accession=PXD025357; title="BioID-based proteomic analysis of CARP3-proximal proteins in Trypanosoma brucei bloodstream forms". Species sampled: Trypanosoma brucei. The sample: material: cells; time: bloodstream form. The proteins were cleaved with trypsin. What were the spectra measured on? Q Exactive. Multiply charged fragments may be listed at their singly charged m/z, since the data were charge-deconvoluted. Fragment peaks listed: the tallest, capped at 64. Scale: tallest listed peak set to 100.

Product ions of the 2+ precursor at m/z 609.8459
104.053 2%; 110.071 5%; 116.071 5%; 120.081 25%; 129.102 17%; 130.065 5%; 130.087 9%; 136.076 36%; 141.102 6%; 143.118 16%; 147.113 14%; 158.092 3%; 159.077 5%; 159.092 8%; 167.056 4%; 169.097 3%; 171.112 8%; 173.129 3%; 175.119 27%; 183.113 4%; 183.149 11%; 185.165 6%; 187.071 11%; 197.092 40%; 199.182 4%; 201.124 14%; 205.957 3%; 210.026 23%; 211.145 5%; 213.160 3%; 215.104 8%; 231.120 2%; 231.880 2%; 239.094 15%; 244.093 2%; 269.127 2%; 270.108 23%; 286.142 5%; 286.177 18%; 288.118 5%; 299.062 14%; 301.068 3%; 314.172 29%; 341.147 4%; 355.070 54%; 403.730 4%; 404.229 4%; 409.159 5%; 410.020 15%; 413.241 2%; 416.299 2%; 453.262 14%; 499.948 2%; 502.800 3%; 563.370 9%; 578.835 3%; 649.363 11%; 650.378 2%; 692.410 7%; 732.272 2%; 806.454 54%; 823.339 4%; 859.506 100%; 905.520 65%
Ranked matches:
1) [Acetyl]-TAVVNEFLKR (prob. 99%)
Elemental formula: C55H91N15O16; Calculated monoisotopic mass: 1217.6768 Da; Intensity explained: 39%; Backbone bonds with an ion: 7 of 9; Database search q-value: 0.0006; Taxon: Trypanosoma brucei; Neutral mass: 1217.677 Da
Peak annotations:
a1	116.071
imm(F)	120.081
y1-NH3	158.092
y1	175.119
b2-H2O	197.092
b2	215.104
a3	286.177
b3	314.172
y6 2+	403.730
y6 2+ 13C	404.229
b4	413.241
y3	416.299
y7 2+	453.262
y8 2+	502.800
y4	563.370
y5	692.410
y6	806.454
y7	905.520